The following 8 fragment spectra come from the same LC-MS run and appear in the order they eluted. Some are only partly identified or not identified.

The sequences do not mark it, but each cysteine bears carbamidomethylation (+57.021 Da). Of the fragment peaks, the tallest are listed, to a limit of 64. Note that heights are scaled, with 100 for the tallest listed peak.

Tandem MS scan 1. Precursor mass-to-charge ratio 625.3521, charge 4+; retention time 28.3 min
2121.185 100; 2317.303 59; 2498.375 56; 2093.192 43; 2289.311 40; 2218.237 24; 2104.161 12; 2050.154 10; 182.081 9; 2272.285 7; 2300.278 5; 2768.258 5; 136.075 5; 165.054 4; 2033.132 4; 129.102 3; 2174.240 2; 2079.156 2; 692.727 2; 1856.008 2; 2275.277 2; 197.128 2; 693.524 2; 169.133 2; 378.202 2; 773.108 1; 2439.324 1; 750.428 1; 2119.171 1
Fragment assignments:
2121.185: b19
2317.303: b21
2498.375: prec
2093.192: a19
2289.311: a21
2218.237: b20
2104.161: b19-NH3
2050.154: b18
182.081: y1
2300.278: b21-NH3
136.075: immonium Y
2033.132: b18-NH3
197.128: internal PV
169.133: internal PV-CO
378.202: y3
773.108: b21+++
Interpretation: RVHRLLRKGNYSERVGAGAPVY (low)

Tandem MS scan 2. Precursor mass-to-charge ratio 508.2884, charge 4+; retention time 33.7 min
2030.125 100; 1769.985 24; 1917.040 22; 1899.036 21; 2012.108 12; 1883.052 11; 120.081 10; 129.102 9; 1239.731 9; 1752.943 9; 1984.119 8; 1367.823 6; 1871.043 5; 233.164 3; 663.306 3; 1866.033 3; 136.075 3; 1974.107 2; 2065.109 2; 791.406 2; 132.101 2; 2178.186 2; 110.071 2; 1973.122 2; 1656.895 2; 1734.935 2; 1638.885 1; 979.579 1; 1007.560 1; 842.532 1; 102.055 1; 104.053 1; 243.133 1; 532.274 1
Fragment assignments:
2030.125: prec
1769.985: b15
1899.036: b16
1883.052: y16
120.081: immonium F
1239.731: b11
1367.823: b12
1871.043: a16
233.164: a2
663.306: y5
1866.033: y16-NH3
791.406: y6
132.101: y1
842.532: b7
102.055: immonium E
104.053: immonium M
243.133: y2-H2O
532.274: y4
Interpretation: FIGRLVRPKGDKMRDEL (high)
Modifications: none
Monoisotopic mass: 2029.1255 Da
Backbone bonds with an ion: 7 of 16
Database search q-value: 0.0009
Protein match: Serpin H1 (Serpinh1, P19324)
Residues: 401-417

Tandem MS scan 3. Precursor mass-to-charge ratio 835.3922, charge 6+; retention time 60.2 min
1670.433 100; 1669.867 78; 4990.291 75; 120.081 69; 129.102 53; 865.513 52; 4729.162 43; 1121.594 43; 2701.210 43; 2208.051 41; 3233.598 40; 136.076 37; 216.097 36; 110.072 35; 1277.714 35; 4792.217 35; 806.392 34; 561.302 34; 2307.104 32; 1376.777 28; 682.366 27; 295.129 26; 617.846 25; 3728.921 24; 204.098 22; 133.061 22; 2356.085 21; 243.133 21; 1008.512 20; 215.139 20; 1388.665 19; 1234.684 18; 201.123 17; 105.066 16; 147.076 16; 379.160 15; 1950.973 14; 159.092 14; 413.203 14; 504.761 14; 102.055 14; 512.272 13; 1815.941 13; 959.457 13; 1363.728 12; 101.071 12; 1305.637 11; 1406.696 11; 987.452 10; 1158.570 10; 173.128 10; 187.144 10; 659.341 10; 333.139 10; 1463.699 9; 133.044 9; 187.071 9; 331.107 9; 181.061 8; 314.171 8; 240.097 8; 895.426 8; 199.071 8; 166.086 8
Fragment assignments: none made
Interpretation: no reliable match

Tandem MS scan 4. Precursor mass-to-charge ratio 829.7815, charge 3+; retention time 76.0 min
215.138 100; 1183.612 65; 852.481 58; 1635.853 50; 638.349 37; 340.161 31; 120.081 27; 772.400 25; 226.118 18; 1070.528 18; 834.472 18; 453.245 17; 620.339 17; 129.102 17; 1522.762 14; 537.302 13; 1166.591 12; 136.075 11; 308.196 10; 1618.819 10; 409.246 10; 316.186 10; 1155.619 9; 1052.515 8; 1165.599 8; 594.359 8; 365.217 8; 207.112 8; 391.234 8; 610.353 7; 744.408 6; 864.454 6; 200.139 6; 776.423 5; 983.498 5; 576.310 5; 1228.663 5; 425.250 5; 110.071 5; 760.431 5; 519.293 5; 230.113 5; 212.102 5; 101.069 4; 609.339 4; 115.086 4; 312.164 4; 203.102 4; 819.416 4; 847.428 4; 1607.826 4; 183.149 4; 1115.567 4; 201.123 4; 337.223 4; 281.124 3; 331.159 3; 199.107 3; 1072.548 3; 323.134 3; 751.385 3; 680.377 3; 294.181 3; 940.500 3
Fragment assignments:
215.138: y2
1183.612: b11
852.481: y8
1635.853: b15
638.349: internal PPLTQT
340.161: internal PQN
120.081: immonium F
772.400: b7
226.118: internal PQ
1070.528: b10
834.472: y8-H2O
453.245: internal LPQN
1522.762: b14
537.302: internal PPLTQ
1166.591: b11-NH3
136.075: immonium Y
308.196: internal PIP
1618.819: b15-NH3
409.246: internal PPLT
316.186: y3
1155.619: a11
1052.515: b10-H2O
1165.599: b11-H2O
365.217: internal PGPI
744.408: a7
983.498: b9
576.310: internal PGPIPN
230.113: internal TQ
212.102: internal PN
101.069: immonium Q
609.339: internal PFPGPI
201.123: internal SL
331.159: internal TQT
199.107: internal TP
Interpretation: YPFPGPIPNSLPQNIPPLTQTPV (high)
Modifications: none
Monoisotopic mass: 2486.3209 Da
Backbone bonds with an ion: 8 of 22
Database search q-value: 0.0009
Protein match: Beta-casein (CSN2, P02666)
Residues: 75-97

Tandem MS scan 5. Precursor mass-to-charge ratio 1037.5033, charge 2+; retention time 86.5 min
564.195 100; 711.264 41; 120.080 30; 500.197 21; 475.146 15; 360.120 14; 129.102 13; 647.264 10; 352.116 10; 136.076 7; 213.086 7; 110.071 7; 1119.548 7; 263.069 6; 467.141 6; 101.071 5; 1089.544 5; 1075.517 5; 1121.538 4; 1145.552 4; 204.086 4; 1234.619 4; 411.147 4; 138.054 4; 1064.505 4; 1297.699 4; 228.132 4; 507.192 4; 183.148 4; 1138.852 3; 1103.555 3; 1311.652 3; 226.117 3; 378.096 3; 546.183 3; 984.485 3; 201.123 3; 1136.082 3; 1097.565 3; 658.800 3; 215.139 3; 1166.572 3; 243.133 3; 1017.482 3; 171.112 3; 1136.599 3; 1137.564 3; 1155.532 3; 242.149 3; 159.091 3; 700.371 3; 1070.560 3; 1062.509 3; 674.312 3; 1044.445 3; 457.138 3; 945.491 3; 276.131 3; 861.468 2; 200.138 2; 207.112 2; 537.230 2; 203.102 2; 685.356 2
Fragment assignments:
564.195: y5
711.264: y6
120.080: immonium F
500.197: y5-CH4SO
475.146: internal PDM(+15.99)D
360.120: internal PDM(+15.99)
647.264: y6-CH4SO
352.116: y3
213.086: internal PD
1119.548: b11-H2O
263.069: internal DM(+15.99)
467.141: y4
507.192: internal FPDM(+15.99)
378.096: internal DM(+15.99)D
546.183: y5-H2O
201.123: internal SI
215.139: a2
243.133: b2
1137.564: b11
685.356: b7
Interpretation: IEGANSIFTGFLLFPDM(+15.99)DA (high)
Modifications: oxidation on M17
Monoisotopic mass: 2072.9765 Da
Backbone bonds with an ion: 7 of 18
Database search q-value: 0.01

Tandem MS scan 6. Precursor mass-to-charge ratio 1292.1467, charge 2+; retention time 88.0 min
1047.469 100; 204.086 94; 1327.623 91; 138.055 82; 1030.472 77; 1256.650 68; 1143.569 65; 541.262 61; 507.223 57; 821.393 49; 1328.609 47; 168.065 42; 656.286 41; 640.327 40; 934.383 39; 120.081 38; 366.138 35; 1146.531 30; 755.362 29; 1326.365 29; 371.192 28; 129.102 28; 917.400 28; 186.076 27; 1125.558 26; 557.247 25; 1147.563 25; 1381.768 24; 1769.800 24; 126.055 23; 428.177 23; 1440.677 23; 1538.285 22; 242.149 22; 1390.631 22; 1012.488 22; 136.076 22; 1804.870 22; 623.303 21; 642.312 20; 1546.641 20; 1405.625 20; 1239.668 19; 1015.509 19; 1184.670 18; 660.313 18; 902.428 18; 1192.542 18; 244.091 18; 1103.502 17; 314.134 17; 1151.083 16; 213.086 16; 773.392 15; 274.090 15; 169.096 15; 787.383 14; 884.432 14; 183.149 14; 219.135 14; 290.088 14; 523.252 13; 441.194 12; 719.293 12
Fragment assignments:
1327.623: y11
1256.650: b12
1143.569: b11
507.223: internal PFFD
821.393: y7
640.327: internal PDTNIV
120.081: immonium F
371.192: b3
1125.558: b11-H2O
428.177: internal PDTN
1440.677: y12
242.149: b2
1012.488: b10-H2O
136.076: immonium Y
1239.668: b12-NH3
314.134: internal PDT
787.383: b7
719.293: internal PFFDPD
Interpretation: LQELDTSSGVLLPFFDPDTNIVY (high)
Modifications: none
Monoisotopic mass: 2582.2792 Da
Backbone bonds with an ion: 6 of 22
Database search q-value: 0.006
Protein match: Coronin-1A (Coro1a, O89053)
Residues: 261-283

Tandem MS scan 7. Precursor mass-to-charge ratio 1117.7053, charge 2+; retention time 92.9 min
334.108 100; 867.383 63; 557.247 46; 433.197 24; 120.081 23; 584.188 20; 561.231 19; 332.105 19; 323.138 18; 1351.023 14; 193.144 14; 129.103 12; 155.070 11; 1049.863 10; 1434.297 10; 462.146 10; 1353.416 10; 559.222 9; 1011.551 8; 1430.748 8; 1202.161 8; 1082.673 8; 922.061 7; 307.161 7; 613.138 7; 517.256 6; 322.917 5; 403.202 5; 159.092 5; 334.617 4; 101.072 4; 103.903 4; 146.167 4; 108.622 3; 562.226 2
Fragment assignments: none made
Interpretation: no peptide assigned

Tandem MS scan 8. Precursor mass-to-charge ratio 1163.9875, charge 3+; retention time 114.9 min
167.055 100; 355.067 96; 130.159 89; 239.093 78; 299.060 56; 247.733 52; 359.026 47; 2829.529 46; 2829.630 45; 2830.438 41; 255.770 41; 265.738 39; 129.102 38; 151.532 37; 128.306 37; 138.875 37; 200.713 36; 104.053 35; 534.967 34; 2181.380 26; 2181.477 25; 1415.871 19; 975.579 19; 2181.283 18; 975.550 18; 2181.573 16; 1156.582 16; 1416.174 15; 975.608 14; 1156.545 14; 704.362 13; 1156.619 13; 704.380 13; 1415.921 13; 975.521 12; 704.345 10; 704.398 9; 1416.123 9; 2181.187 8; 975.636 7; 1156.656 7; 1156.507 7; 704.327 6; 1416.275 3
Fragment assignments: none made
Interpretation: no peptide assigned

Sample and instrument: The sample originates from Mus musculus. Sample details: extract: 80% acetonitrile supernatant, HLB solid phase extraction, reduced and alkylated peptides. Undigested sample; no protease applied. Instrument used: Q Exactive.